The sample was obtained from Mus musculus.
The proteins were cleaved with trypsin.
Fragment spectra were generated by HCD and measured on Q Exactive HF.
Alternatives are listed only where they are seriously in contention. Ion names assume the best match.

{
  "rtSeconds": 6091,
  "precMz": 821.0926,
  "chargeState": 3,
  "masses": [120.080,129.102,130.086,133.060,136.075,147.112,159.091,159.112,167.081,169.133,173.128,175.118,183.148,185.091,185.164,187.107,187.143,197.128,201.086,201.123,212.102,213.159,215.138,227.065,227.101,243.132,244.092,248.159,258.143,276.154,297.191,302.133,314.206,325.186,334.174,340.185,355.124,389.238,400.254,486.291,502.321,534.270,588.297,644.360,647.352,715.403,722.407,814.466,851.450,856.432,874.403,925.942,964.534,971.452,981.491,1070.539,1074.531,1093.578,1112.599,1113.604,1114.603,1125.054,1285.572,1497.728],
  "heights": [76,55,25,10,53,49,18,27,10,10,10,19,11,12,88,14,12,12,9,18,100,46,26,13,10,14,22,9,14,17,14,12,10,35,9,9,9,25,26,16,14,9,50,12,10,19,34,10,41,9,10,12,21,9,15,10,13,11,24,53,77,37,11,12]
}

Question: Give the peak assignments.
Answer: 147.112 is y1 +K, 276.154 is y2 +E, 389.238 is y3 +L, 502.321 is y4 +I, 722.407 is y6 +GY, 851.450 is y7 +E, 964.534 is y8 +I, 1093.578 is y9 +E, 981.491 is y18²⁺, 1074.531 is y19²⁺ +W, 1125.054 is y20²⁺ +T, 213.159 is b2 +VL, 314.206 is b3 +T, 1497.728 is b14, 129.102 is y1-H2O, 130.086 is y1-NH3, 258.143 is y2-H2O, 185.164 is a2, 334.174 is internal-GYI, 136.075 is imm(Y), 159.091 is imm(W)

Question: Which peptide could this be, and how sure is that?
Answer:
1) VLTWTRPVDDGGAEIEGYILEK [99%]

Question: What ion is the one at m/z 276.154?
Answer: m/z 276.154 corresponds to y2, i.e. the last 2 residues (EK), charge 1+.